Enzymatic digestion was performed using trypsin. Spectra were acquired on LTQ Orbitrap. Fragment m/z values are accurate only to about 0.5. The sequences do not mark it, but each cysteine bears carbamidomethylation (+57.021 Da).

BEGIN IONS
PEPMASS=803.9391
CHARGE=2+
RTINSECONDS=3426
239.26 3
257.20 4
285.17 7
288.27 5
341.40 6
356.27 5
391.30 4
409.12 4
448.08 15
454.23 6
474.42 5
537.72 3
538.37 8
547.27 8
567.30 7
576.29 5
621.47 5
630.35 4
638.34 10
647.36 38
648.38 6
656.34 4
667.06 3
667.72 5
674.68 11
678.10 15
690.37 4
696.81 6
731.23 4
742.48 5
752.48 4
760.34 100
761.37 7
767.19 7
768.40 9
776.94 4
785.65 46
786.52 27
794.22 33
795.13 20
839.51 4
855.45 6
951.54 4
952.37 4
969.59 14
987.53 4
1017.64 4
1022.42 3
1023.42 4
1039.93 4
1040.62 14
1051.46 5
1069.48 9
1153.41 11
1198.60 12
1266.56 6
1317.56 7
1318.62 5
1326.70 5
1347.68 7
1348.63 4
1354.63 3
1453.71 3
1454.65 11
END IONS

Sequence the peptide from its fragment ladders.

The 2+ precursor at m/z 803.9391 corresponds to a neutral mass of 1605.864 Da.

y series, C-terminal end first, starting from the mass of water plus a proton (19.018):
y? 409.12: +390.10 = a gap, left open
y? 538.37: +129.25 = E
y? 768.40: +230.03 = a mass that would fit D + D, or E + T, or M + V
y? 855.45: +87.05 = S
y? 969.59: +114.14 = N
y? 1040.62: +71.03 = A
y? 1153.41: +112.79 = L/I
y? 1266.56: +113.15 = L/I
MH+ - last y ion: 340.31 = a gap, left open

The b series is read from the N-terminus and starts from a proton (1.007):
b? 454.23: +453.22 = a gap, left open
b? 567.30: +113.07 = L/I
b? 638.34: +71.04 = A
b? 752.48: +114.14 = N
b? 839.51: +87.03 = S
b? 1069.48: +229.97 = a mass that would fit D + D, or E + T, or M + V
b? 1198.60: +129.12 = E
b? 1326.70: +128.10 = K/Q
b? 1454.65: +127.95 = K/Q
From the final b ion to the full peptide (MH+, water subtracted): 134.21 = a gap, left open

These steps get as far as [340.31 Da]LLANS[229.97 Da]E(K/Q)(K/Q)[134.21 Da], leaving the gaps open. Each L may be isoleucine.

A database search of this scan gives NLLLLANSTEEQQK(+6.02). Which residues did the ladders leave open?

The gap of 340.31 is NLL, calculated 340.211.
The gap of 229.97 is TE, calculated 230.090.
The gap of 134.21 is K(+6.02), calculated 134.115.
Calculated mass 1605.867 Da; observed 1605.864 Da.

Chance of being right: 99%
Assigned peaks: 391.30 -> y3-18, 409.12 -> y3, 454.23 -> b4, 538.37 -> y4, 567.30 -> b5, 621.47 -> b6-17, 638.34 -> b6, 690.37 -> y12^2, 752.48 -> b7, 768.40 -> y6, 839.51 -> b8, 855.45 -> y7, 951.54 -> y8-18, 952.37 -> y8-17, 969.59 -> y8, 1022.42 -> y9-18, 1023.42 -> y9-17, 1040.62 -> y9, 1051.46 -> b10-18, 1069.48 -> b10, 1153.41 -> y10, 1198.60 -> b11, 1266.56 -> y11, 1326.70 -> b12, 1454.65 -> b13